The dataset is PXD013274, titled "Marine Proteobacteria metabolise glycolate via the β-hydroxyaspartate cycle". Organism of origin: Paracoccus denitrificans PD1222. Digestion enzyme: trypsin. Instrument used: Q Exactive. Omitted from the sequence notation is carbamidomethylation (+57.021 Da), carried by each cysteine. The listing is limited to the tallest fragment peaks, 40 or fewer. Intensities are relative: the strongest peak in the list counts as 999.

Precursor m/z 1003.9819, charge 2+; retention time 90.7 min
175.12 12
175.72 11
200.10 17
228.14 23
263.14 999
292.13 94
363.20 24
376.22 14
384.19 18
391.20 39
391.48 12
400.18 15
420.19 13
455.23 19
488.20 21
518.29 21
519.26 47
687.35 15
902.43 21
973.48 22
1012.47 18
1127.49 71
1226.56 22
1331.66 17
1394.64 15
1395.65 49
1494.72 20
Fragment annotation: 200.10 = internal QA; 228.14 = internal VQ; 263.14 = y2; 292.13 = b3; 363.20 = a4; 384.19 = internal QPAS; 391.20 = b4; 455.23 = internal PASQA; 519.26 = b5; 687.35 = b7; 902.43 = b9; 973.48 = b10
Leading candidate: AGYVQPASQAGGAGSLDDVPF
Reliability: 0.90
Mods: none
Elemental formula: C88H131N23O31
Theoretical neutral mass: 2005.9381 Da
Error: +5.5 ppm
From protein: DNA 3'-5' helicase (Pden_4295, A1BA15)
Location: 779-799
Protein's organism: Paracoccus denitrificans
Observed mass: 2005.949 Da
Residues whose order the peaks leave open: A1-Y3, P6-A7, S8-Q9, G11-V19, P20-F21